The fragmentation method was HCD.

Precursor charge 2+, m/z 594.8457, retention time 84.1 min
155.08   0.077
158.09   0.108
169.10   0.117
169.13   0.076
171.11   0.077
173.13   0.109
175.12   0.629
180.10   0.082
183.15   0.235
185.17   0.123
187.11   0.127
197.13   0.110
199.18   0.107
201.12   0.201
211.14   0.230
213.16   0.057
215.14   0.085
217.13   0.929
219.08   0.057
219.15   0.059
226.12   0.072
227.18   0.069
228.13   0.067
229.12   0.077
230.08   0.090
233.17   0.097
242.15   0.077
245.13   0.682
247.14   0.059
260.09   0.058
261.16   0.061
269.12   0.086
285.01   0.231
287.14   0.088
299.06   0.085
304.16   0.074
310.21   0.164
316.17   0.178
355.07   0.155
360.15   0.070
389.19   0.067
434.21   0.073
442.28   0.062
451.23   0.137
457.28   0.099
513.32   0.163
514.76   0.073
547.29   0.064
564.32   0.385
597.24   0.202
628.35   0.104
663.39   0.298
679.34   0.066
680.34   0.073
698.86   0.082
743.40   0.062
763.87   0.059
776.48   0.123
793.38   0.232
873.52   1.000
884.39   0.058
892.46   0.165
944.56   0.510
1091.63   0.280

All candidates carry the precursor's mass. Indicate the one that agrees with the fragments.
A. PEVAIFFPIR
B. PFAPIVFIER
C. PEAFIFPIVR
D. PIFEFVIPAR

B = PFAPIVFIER.

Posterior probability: 98%
Assigned peaks: y1-NH3 at 158.09, AP internal at 169.10, y1 at 175.12, PI-CO internal at 183.15, IV-CO internal at 185.17, PI internal at 211.14, IV internal at 213.16, a2 at 217.13, VF-CO internal at 219.15, FI-CO internal at 233.17, b2 at 245.13, VF internal at 247.14, FI internal at 261.16, y2-NH3 at 287.14, y2 at 304.16, PIV internal at 310.21, b3 at 316.17, PIVF internal at 457.28, y4-NH3 at 547.29, y4 at 564.32, y5 at 663.39, y7 at 873.52, y8 at 944.56, y9 at 1091.63